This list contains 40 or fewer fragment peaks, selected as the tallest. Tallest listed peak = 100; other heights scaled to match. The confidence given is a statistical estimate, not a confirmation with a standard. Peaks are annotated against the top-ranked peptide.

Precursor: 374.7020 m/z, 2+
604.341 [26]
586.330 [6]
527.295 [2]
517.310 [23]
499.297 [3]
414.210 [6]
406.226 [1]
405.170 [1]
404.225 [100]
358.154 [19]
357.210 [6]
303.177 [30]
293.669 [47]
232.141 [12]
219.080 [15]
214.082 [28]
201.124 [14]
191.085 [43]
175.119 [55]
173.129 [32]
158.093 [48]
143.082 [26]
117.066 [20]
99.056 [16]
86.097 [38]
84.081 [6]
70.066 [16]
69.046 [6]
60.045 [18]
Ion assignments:
175.119 y1
232.141 y2
303.177 y3
404.225 y4
517.310 y5
604.341 y6
158.093 y1-NH3
499.297 y5-H2O
586.330 y6-H2O
293.669 y6-H2O 2+
214.082 b3-H2O
117.066 a2
173.129 int SL-CO
201.124 int SL
60.045 imm(S)
86.097 imm(L/I)
Likeliest peptide: GSSLTAGR
Certainty: 99%
Mods: none
Chemical formula: C29H53N11O12
Monoisotopic mass: 747.3875 Da
Error: +2.6 ppm
Backbone bonds with an ion: 6 of 7
Neutral mass: 747.389 Da
Order not fixed by the main ion series: G1-S2

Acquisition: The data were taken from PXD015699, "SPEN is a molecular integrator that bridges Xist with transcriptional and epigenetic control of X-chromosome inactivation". Sample from Mus musculus. Recorded for this sample: material: nuclear extract; extract: GFP-trap immunoprecipitate. The digesting enzyme was trypsin. The instrument in this experiment was Q Exactive HF-X; ions were fragmented by HCD.